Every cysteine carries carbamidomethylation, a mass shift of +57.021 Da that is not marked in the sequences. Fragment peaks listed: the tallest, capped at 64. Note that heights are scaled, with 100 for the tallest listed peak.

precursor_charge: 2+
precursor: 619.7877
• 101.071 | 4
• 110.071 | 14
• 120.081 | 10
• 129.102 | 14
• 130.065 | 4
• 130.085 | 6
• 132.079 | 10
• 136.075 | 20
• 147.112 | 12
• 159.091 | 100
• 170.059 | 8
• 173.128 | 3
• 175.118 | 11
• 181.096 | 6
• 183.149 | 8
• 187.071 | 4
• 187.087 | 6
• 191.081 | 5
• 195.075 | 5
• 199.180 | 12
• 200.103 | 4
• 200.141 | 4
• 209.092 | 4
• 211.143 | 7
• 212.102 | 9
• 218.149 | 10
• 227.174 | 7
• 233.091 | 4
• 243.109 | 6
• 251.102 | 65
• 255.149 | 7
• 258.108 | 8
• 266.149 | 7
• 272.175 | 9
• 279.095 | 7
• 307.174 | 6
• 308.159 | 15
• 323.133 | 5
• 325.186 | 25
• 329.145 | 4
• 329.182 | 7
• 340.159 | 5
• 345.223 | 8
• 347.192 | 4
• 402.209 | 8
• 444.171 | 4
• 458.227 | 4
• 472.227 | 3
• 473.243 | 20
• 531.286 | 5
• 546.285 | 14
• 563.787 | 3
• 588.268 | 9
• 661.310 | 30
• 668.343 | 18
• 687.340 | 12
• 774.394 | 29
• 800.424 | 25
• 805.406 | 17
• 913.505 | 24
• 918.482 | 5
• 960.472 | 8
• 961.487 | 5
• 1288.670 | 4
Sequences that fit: {"DYWLDAQEAK": "99%"}
PTMs: none; Molecular formula: C56H79N13O19; Calculated monoisotopic mass: 1237.5615 Da
Interpreted peaks: 101.071 imm. Q; 129.102 y1-H2O; 130.085 y1-NH3; 136.075 imm. Y; 147.112 y1; 159.091 imm. W; 187.071 int. DA; 200.103 int. AQ; 218.149 y2; 251.102 a2; 258.108 int. QE; 279.095 b2; 329.145 int. AQE; 329.182 y3-H2O; 347.192 y3; 444.171 int. DAQE; 458.227 y4-NH3; 472.227 y8-NH3^2+; 546.285 y5; 661.310 y6; 774.394 y7; 960.472 y8

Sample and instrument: Digestion enzyme: trypsin. Spectrometer: Q Exactive. Fragment m/z values are singly charged equivalents where a charge could be assigned, and as recorded otherwise.